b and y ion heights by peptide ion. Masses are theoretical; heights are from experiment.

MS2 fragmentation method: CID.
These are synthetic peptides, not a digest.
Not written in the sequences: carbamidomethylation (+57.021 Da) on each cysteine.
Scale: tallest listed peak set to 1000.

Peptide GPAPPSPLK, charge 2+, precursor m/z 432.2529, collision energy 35
638.387 -> 1000 y6
226.119 -> 327 b3
319.697 -> 260 y6^2+
709.424 -> 218 y7
355.216 -> 193 y7^2+
155.081 -> 178 b2
541.334 -> 134 y5
717.393 -> 50 b8
323.171 -> 35 b4
403.742 -> 30 y8^2+
357.250 -> 28 y3
507.256 -> 21 b6
147.113 -> 14 y1
444.282 -> 9 y4
420.224 -> 8 b5
260.197 -> 3 y2
604.309 -> 2 b7
271.171 -> 2 y5^2+
806.477 -> 1 y8

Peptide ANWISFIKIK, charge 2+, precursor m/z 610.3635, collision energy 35
735.476 -> 1000 y6
501.376 -> 664 y4
848.560 -> 572 y7
517.823 -> 469 y8^2+
372.167 -> 383 b3
1034.640 -> 207 y8
1073.614 -> 180 b9
574.845 -> 177 y9^2+
648.444 -> 146 y5
388.292 -> 97 y3
260.197 -> 74 y2
485.251 -> 72 b4
832.435 -> 46 b7
572.283 -> 40 b5
719.351 -> 36 b6
186.087 -> 34 b2
960.530 -> 30 b8
537.311 -> 19 b9^2+
368.242 -> 10 y6^2+
480.769 -> 8 b8^2+
1148.683 -> 2 y9
324.726 -> 1 y5^2+

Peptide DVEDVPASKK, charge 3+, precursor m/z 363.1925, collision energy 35
437.237 -> 1000 y8^2+
215.103 -> 223 b2
372.716 -> 140 y7^2+
315.203 -> 123 y6^2+
265.668 -> 62 y5^2+
530.330 -> 44 y5
459.172 -> 43 b4
344.145 -> 37 b3
217.142 -> 12 y4^2+
433.277 -> 10 y4
629.398 -> 9 y6
558.241 -> 9 b5
486.772 -> 9 y9^2+
471.232 -> 6 b9^2+
147.113 -> 4 y1
275.208 -> 2 y2
726.330 -> 1 b7
138.108 -> 1 y2^2+
744.425 -> 1 y7
813.362 -> 1 b8
655.293 -> 1 b6
362.240 -> 1 y3

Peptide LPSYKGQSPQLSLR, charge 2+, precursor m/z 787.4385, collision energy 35
985.543 -> 1000 y9
730.896 -> 461 y13^2+
713.430 -> 341 y6
682.370 -> 300 y12^2+
800.462 -> 274 y7
638.854 -> 249 y11^2+
1113.637 -> 179 y10
589.334 -> 177 b5
557.322 -> 127 y10^2+
861.446 -> 123 b8
928.521 -> 120 y8
774.414 -> 109 b7
1363.733 -> 75 y12
1276.701 -> 74 y11
375.235 -> 71 y3
461.239 -> 63 b4
646.356 -> 57 b6
1199.642 -> 48 b11
488.319 -> 48 y4
1399.758 -> 42 b13
1086.558 -> 26 b10
616.378 -> 24 y5
1286.674 -> 21 b12
600.325 -> 20 b11^2+
298.176 -> 19 b3
700.383 -> 16 b13^2+
288.203 -> 15 y2
958.499 -> 5 b9
543.783 -> 5 b10^2+
431.227 -> 5 b8^2+
1460.786 -> 4 y13
464.764 -> 4 y8^2+
493.275 -> 3 y9^2+

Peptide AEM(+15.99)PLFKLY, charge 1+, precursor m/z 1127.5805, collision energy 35
946.507 -> 1000 b8
705.328 -> 361 b6
780.465 -> 310 y6
927.501 -> 237 y7
558.259 -> 92 b5
833.423 -> 91 b7
570.329 -> 85 y4
423.260 -> 55 y3
348.122 -> 11 b3
683.413 -> 10 y5
445.175 -> 5 b4
1056.543 -> 3 y8

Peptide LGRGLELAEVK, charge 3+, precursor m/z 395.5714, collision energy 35
446.261 -> 1000 y4
536.311 -> 842 y10^2+
246.181 -> 759 y2
559.345 -> 743 y5
313.685 -> 618 b6^2+
370.227 -> 592 b7^2+
626.362 -> 533 b6
470.267 -> 458 b9^2+
280.176 -> 438 y5^2+
375.224 -> 187 y3
497.319 -> 182 b5
405.745 -> 118 b8^2+
688.388 -> 94 y6
739.446 -> 79 b7
519.801 -> 68 b10^2+
147.113 -> 58 y1
249.163 -> 56 b5^2+
384.235 -> 46 b4
344.697 -> 45 y6^2+
507.801 -> 43 y9^2+
810.483 -> 36 b8
223.634 -> 29 y4^2+
327.214 -> 27 b3
171.113 -> 18 b2
939.526 -> 15 b9
401.239 -> 8 y7^2+
429.750 -> 4 y8^2+
164.111 -> 3 b3^2+
188.116 -> 3 y3^2+
858.493 -> 1 y8

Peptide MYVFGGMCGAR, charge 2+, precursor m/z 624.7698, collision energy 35
855.360 -> 1000 y8
708.292 -> 647 y7
954.428 -> 544 y9
394.180 -> 391 b3
295.111 -> 380 b2
651.270 -> 216 y6
477.718 -> 132 y9^2+
541.248 -> 128 b4
463.208 -> 112 y4
598.269 -> 89 b5
594.249 -> 73 y5
786.331 -> 60 b7
559.250 -> 60 y10^2+
1074.421 -> 49 b10
303.178 -> 46 y3
946.362 -> 45 b8
655.291 -> 33 b6
1117.492 -> 29 y10
428.184 -> 22 y8^2+
1003.383 -> 10 b9
246.156 -> 6 y2
297.628 -> 1 y5^2+
175.119 -> 1 y1
354.649 -> 1 y7^2+
326.139 -> 1 y6^2+

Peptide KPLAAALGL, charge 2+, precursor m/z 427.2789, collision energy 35
665.434 -> 1000 b7
722.456 -> 625 b8
189.123 -> 541 y2
552.350 -> 239 b6
481.313 -> 185 b5
410.276 -> 157 b4
361.732 -> 150 b8^2+
302.207 -> 129 y3
132.102 -> 124 y1
373.245 -> 110 y4
444.282 -> 76 y5
339.239 -> 71 b3
515.319 -> 48 y6
226.155 -> 44 b2
333.221 -> 31 b7^2+
628.403 -> 31 y7
725.456 -> 10 y8
241.160 -> 2 b5^2+
276.679 -> 1 b6^2+
205.642 -> 1 b4^2+

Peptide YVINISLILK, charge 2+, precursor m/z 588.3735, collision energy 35
913.608 -> 1000 y8
263.139 -> 309 b2
800.524 -> 305 y7
573.397 -> 273 y5
457.308 -> 204 y8^2+
686.481 -> 108 y6
490.266 -> 66 b4
603.350 -> 65 b5
376.223 -> 49 b3
486.365 -> 49 y4
1012.677 -> 42 y9
260.197 -> 40 y2
1029.634 -> 40 b9
916.550 -> 39 b8
373.281 -> 35 y3
803.466 -> 23 b7
690.382 -> 22 b6
506.842 -> 6 y9^2+
287.202 -> 3 y5^2+

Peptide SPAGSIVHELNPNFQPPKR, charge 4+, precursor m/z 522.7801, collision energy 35
612.335 -> 1000 b7
497.319 -> 692 y4
492.928 -> 307 y12^3+
658.833 -> 256 b13^2+
625.378 -> 215 y5
496.264 -> 207 b10^2+
553.285 -> 204 b11^2+
592.657 -> 204 y15^3+
492.275 -> 191 y8^2+
605.838 -> 187 y10^2+
670.359 -> 178 y11^2+
667.694 -> 149 y18^3+
439.722 -> 131 b9^2+
185.092 -> 123 b2
549.296 -> 119 y9^2+
256.129 -> 99 b3
249.163 -> 96 y4^2+
328.519 -> 85 y8^3+
400.183 -> 73 b5
400.267 -> 73 y3
386.727 -> 67 y6^2+
732.367 -> 63 b14^2+
375.201 -> 63 b8^2+
738.889 -> 58 y12^2+
404.228 -> 52 y10^3+
772.446 -> 51 y6
563.646 -> 47 y14^3+
788.423 -> 38 y13^2+
443.748 -> 33 y7^2+
175.119 -> 32 y1
1105.564 -> 32 b11
796.397 -> 30 b15^2+
366.533 -> 28 y9^3+
638.667 -> 26 b18^3+
313.151 -> 25 b4
313.193 -> 25 y5^2+
601.812 -> 24 b12^2+
513.267 -> 16 b6
258.154 -> 15 y6^3+
749.394 -> 14 b8
303.214 -> 14 y2
893.450 -> 12 b17^2+
447.242 -> 11 y11^3+
991.521 -> 11 b10
296.168 -> 10 y7^3+
983.542 -> 10 y8
886.489 -> 8 y7
878.437 -> 7 b9
844.923 -> 6 b16^2+
844.965 -> 6 y14^2+
166.445 -> 6 y4^3+
525.951 -> 5 y13^3+
209.131 -> 4 y5^3+
1339.712 -> 2 y11
957.497 -> 1 b18^2+
952.510 -> 1 y17^2+
1097.585 -> 1 y9
888.481 -> 1 y15^2+

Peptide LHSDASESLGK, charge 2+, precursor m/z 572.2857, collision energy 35
893.421 -> 1000 y9
515.744 -> 444 y10^2+
251.150 -> 399 b2
806.389 -> 120 y8
940.437 -> 79 b9
691.362 -> 77 y7
404.250 -> 46 y4
620.325 -> 46 y6
338.182 -> 45 b3
524.246 -> 30 b5
204.134 -> 30 y2
453.209 -> 29 b4
740.321 -> 27 b7
533.293 -> 26 y5
997.458 -> 20 b10
827.353 -> 15 b8
317.218 -> 12 y3
611.278 -> 9 b6
499.233 -> 6 b10^2+
1030.480 -> 6 y10
370.664 -> 1 b7^2+

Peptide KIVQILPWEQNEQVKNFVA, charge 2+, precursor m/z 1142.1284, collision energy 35
1588.775 -> 1000 y13
1097.605 -> 861 b18^2+
695.481 -> 520 b6
1048.070 -> 512 b17^2+
1048.542 -> 512 y9
1705.927 -> 237 b14
1701.859 -> 215 y14
974.536 -> 156 b16^2+
1107.656 -> 153 b9
582.397 -> 134 b5
1606.859 -> 103 b13
578.330 -> 102 y5
978.614 -> 98 b8
1235.715 -> 95 b10
1478.800 -> 86 b12
677.398 -> 77 y6
1305.643 -> 73 y11
1349.758 -> 62 b11
1176.601 -> 46 y10
1814.944 -> 43 y15
1491.723 -> 41 y12
341.255 -> 39 b3
1834.022 -> 38 b15
853.467 -> 37 b14^2+
805.457 -> 35 y7
792.534 -> 35 b7
554.332 -> 34 b9^2+
934.499 -> 27 y8
917.515 -> 26 b15^2+
1021.539 -> 25 y17^2+
1078.081 -> 23 y18^2+
739.904 -> 18 b12^2+
1943.002 -> 18 y16
469.313 -> 17 b4
907.975 -> 12 y15^2+
851.433 -> 12 y14^2+
803.933 -> 11 b13^2+
746.365 -> 7 y12^2+
653.325 -> 5 y11^2+
618.361 -> 2 b10^2+
450.235 -> 2 y4
336.192 -> 1 y3
1948.065 -> 1 b16

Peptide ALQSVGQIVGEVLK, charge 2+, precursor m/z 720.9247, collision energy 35
942.562 -> 1000 y9
545.329 -> 250 y5
628.864 -> 205 y12^2+
644.398 -> 175 y6
896.520 -> 158 b9
1128.662 -> 139 y11
499.287 -> 133 b5
885.540 -> 93 y8
797.452 -> 91 b8
1294.737 -> 88 b13
757.482 -> 85 y7
488.308 -> 77 y4
1041.630 -> 73 y10
953.541 -> 72 b10
1082.584 -> 68 b11
359.265 -> 55 y3
1181.652 -> 46 b12
556.309 -> 34 b6
313.187 -> 32 b3
684.367 -> 31 b7
260.197 -> 29 y2
400.219 -> 25 b4
685.406 -> 15 y13^2+
1256.721 -> 10 y12
521.319 -> 6 y10^2+
564.835 -> 5 y11^2+
443.274 -> 4 y8^2+

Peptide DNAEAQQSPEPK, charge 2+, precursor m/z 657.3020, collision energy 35
557.293 -> 1000 y5
884.447 -> 813 y8
470.261 -> 713 y4
813.410 -> 582 y7
685.352 -> 537 y6
1013.490 -> 464 y9
844.343 -> 461 b8
757.311 -> 455 b7
1070.438 -> 413 b10
542.767 -> 328 y10^2+
629.253 -> 266 b6
430.157 -> 250 b4
244.166 -> 240 y2
501.194 -> 237 b5
1084.527 -> 186 y10
301.114 -> 167 b3
230.077 -> 145 b2
599.789 -> 77 y11^2+
373.208 -> 41 y3
1167.491 -> 39 b11
941.396 -> 22 b9
442.727 -> 19 y8^2+
507.249 -> 14 y9^2+
343.179 -> 2 y6^2+
407.209 -> 1 y7^2+